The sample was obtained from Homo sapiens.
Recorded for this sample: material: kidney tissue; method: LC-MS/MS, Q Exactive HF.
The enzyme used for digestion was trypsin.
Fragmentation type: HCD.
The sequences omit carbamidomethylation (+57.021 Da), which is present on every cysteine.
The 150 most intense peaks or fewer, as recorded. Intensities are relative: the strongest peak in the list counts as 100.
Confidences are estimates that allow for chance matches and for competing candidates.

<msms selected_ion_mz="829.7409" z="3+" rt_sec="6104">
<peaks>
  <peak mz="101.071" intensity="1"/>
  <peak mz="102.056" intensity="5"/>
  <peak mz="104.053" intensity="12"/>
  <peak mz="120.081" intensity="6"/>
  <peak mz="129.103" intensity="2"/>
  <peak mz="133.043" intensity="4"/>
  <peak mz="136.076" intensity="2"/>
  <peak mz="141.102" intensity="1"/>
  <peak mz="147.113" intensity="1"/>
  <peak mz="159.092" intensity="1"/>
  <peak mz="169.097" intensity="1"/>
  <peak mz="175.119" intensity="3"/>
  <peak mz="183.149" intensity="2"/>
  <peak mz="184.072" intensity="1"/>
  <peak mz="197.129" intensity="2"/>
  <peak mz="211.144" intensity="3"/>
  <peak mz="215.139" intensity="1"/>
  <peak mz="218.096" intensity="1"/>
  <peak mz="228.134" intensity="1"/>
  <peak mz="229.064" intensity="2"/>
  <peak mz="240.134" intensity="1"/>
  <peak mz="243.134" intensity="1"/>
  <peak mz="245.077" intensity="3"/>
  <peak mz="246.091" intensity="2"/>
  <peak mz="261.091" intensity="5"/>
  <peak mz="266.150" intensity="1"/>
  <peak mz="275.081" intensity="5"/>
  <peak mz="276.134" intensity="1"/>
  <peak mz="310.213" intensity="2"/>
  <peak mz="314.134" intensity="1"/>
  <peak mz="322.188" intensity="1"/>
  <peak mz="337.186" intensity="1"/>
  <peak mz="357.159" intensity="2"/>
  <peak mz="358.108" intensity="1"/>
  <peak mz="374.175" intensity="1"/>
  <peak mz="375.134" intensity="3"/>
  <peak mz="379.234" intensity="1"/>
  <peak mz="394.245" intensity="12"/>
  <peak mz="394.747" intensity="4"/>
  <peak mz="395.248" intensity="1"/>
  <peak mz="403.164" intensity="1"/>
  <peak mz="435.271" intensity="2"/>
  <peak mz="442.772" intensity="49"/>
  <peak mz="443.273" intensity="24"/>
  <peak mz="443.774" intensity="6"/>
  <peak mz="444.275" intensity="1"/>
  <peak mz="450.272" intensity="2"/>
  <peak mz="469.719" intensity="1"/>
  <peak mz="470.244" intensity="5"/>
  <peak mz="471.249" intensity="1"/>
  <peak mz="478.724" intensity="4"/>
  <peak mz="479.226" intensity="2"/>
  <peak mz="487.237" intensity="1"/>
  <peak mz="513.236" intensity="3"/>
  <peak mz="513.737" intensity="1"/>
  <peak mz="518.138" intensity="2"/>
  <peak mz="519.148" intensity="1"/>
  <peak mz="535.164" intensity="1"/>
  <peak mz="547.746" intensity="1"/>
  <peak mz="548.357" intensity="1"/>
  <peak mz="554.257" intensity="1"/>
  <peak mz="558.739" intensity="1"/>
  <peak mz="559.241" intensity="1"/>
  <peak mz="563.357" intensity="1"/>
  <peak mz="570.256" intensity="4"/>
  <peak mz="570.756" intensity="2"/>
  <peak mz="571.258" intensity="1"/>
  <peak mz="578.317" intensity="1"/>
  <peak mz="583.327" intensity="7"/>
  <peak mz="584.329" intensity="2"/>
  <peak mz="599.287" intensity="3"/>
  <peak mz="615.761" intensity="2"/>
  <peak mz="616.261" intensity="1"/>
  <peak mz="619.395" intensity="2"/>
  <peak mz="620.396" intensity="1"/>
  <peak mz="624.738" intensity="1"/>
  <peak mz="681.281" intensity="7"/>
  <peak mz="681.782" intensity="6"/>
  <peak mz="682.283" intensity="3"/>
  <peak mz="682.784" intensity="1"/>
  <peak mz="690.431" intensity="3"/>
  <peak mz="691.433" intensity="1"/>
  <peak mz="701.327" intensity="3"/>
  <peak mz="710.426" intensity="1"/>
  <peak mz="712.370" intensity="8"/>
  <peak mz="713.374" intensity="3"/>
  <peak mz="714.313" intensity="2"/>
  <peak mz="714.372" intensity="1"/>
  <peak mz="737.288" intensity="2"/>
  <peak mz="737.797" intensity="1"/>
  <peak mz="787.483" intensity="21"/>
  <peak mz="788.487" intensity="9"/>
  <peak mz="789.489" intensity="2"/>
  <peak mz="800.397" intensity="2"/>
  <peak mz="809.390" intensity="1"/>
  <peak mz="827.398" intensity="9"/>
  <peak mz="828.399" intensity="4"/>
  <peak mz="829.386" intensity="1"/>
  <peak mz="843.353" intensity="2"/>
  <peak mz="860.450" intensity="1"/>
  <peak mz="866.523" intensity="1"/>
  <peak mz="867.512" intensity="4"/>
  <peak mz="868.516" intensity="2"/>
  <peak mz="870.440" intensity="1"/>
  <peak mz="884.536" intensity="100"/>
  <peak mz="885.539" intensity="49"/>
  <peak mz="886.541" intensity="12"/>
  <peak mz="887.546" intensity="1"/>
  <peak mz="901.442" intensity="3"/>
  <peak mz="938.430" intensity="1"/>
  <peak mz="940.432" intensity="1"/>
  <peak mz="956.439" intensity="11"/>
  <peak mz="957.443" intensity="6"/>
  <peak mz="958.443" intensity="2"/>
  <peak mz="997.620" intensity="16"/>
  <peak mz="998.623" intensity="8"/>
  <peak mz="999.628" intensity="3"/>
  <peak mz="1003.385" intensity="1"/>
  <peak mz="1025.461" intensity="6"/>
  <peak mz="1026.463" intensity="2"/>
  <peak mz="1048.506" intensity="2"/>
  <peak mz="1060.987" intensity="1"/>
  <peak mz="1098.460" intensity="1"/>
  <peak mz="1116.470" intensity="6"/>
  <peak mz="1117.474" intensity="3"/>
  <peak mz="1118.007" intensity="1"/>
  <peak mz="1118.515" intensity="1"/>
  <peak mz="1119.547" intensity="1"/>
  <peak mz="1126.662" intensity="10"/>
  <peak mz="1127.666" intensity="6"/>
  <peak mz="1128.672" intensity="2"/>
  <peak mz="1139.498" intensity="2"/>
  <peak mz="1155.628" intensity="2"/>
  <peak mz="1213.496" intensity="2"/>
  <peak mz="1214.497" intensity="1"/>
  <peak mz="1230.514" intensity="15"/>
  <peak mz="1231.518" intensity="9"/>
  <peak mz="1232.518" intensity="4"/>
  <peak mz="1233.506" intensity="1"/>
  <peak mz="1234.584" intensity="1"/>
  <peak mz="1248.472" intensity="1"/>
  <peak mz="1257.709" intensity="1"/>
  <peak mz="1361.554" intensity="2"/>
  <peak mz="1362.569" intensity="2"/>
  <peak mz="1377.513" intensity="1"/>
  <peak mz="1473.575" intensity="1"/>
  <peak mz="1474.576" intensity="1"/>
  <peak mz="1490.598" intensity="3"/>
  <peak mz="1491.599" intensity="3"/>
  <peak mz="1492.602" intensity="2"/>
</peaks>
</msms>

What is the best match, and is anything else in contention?
IPVCIEDECNMELPPAALLFR [very likely, 95%]; alternatively PIVCIEDECNMELPPAALLFR [long shot, 5%]
Two adjacent residues could be the other way round.

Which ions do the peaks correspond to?
E immonium (102.056), M immonium (104.053), F immonium (120.081), C(cam) immonium (133.043), internal-PA-CO (141.102), internal-PA (169.097), y1+ (175.119), a2+ (183.149), internal-PV (197.129), b2+ (211.144), internal-IE-CO (215.139), internal-NM-CO (218.096), internal-PAA (240.134), internal-IE (243.134), internal-ED (245.077), internal-NM (246.091), internal-ME (261.091), internal-PPA (266.150), internal-CN (275.081), b3+ (310.213), y2+ (322.188), internal-PPAA (337.186), internal-PVC (357.159), internal-MEL (374.175), internal-NME (375.134), internal-LPPA (379.234), y7++ (394.245), y7++ M+1 (394.747), y7++ M+2 (395.248), internal-CIE (403.164), y3+ (435.271), y8++ (442.772), y8++ M+1 (443.273), y8++ M+2 (443.774), y8++ M+3 (444.275), internal-PPAAL (450.272), b4+ (470.244), b4+ M+1 (471.249), internal-DECN (519.148), internal-ECNM (535.164), y4+ (548.357), internal-PPAALL (563.357), b5+ (583.327), b5+ M+1 (584.329), internal-PVCIE (599.287), y5+ (619.395), y5+ M+1 (620.396), y6+ (690.431), y6+ M+1 (691.433), b6+ (712.370), b6+ M+1 (713.374), internal-PVCIED (714.313), b6+ M+2 (714.372), y7+ (787.483), y7+ M+1 (788.487), y7+ M+2 (789.489), b7-H2O+ (809.390), b7+ (827.398), b7+ M+1 (828.399), y8-NH3+ (867.512), y8-NH3+ M+1 (868.516), y8+ (884.536), y8+ M+1 (885.539), y8+ M+2 (886.541), y8+ M+3 (887.546), b8-H2O+ (938.430), b8+ (956.439), b8+ M+1 (957.443), b8+ M+2 (958.443), y9+ (997.620), y9+ M+1 (998.623), y9+ M+2 (999.628), b9-H2O+ (1098.460), b9+ (1116.470), b9+ M+1 (1117.474), y10+ (1126.662), y10+ M+1 (1127.666), y10+ M+2 (1128.672), b10-NH3+ (1213.496), b10-NH3+ M+1 (1214.497), b10+ (1230.514), b10+ M+1 (1231.518), b10+ M+2 (1232.518), y11+ (1257.709), b11+ (1361.554), b12-NH3+ (1473.575), b12-NH3+ M+1 (1474.576), b12+ (1490.598), b12+ M+1 (1491.599), b12+ M+2 (1492.602)

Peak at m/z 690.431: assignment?
The signal at m/z 690.431 corresponds to y6+, namely the last 6 residues (AALLFR), charge 1+.

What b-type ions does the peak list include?
b2, b3, b4, b5, b6, b7, b8, b9, b10, b11 and b12.

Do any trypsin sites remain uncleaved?
No site was missed.

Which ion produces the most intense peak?
The ion at m/z 884.536 is y8+, corresponding to the last 8 residues (PPAALLFR), charge 1+.